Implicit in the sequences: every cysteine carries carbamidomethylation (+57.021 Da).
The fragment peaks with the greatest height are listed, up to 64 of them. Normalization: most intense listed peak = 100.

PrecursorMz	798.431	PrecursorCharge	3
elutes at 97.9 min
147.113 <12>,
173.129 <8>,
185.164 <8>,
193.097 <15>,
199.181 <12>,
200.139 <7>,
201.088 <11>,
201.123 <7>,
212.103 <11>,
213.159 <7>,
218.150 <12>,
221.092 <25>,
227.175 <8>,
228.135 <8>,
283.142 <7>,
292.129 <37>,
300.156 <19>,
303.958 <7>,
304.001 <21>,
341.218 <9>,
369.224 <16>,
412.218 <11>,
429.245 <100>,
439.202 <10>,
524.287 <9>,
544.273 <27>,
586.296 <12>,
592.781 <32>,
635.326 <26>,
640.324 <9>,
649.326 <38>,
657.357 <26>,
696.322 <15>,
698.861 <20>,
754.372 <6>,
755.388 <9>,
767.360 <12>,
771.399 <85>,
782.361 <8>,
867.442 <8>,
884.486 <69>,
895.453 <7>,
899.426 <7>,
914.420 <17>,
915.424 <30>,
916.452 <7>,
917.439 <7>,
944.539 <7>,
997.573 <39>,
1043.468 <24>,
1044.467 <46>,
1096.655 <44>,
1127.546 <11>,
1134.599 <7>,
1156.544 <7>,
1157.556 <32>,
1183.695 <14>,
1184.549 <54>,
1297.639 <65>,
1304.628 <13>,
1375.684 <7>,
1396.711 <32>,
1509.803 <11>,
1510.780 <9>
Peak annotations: 147.113 [y1 +K], 218.150 [y2 +A], 429.245 [y4 +PN], 544.273 [y5 +D], 657.357 [y6 +I], 771.399 [y7 +N], 884.486 [y8 +I], 997.573 [y9 +L], 586.296 [b5], 899.426 [b8 +PDT], 1127.546 [b10 +VE], 1184.549 [b11 +G], 592.781 [b11++], 1297.639 [b12 +L], 649.326 [b12++], 1396.711 [b13 +V], 698.861 [b13++], 1509.803 [b14 +L], 200.139 [y2-H2O], 201.123 [y2-NH3], 412.218 [y4-NH3], 640.324 [y6-NH3], 754.372 [y7-NH3], 185.164 [internal LV-CO], 199.181 [internal LI-CO], 212.103 [internal PN], 213.159 [internal LV], 227.175 [internal LI], 228.135 [internal IN], 283.142 [internal PNA], 300.156 [internal EGL], 341.218 [internal LIN]
Peptide candidates: {"YALTHPDTVEGLVLINIDPNAK": "very high"}
PTMs: none | Calculated monoisotopic mass: 2392.2638 Da | Backbone bonds with an ion: 13 of 21 | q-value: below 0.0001 | Source protein: Protein NDRG2 (NDRG2, Q3ZBA8) | Location: 141-162 | Taxon: Bos taurus | Measured neutral mass: 2392.271 Da | Order taken from the database: Y1-H5, P6-T8, V9-E10, P19-N20
Another precursor seems to contribute: GYAFIEFASFEDAK (2+, m/z 797.87): 221.092 [b2], 292.129 [b3], 696.322 [y6], 767.360 [y7], 914.420 [y8], 1043.468 [y9]

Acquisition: Taxon: Bos taurus. Digestion of the proteins employed trypsin. The measurements used Q Exactive HF as the mass spectrometer and HCD for fragmentation.